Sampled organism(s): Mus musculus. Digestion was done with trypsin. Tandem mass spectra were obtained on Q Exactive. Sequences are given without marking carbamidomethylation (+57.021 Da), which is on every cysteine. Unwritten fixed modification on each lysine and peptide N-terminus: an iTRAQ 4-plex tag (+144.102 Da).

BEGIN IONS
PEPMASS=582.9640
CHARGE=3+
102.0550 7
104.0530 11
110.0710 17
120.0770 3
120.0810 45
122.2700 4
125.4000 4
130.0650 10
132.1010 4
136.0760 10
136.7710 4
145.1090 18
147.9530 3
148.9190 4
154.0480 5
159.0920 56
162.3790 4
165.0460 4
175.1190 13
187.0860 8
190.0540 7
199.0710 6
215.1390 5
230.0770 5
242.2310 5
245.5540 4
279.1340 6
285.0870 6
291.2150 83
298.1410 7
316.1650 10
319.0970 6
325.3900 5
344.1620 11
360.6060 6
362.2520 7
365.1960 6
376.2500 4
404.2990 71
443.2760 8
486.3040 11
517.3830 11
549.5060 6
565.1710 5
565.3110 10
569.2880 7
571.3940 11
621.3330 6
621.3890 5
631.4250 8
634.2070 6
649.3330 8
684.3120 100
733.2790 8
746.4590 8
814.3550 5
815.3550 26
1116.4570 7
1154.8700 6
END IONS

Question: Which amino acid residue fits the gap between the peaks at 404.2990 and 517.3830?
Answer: Taking the difference yields 113.0840, in agreement with leucine or isoleucine (L/I), residue mass 113.0841.

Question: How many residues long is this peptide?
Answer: It contains 12 residues.

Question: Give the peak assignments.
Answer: y1 = 291.2150 | y2 = 404.2990 | y3 = 517.3830 | y4 = 631.4250 | y5 = 746.4590 | b2 = 365.1960 | b4 = 569.2880 | b5 = 684.3120 | b6 = 815.3550 | b8 = 1116.4570 | internal-DN = 230.0770 | imm. M = 104.0530 | imm. F = 120.0810 | imm. Y = 136.0760 | imm. W = 159.0920 | cleaved tag = 145.1090

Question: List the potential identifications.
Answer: GYFGDMWDNILK
Reliability: very strong
Other candidates: -

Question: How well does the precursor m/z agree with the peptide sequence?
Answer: The m/z calculates to 582.9636, so the error is +0.6 ppm.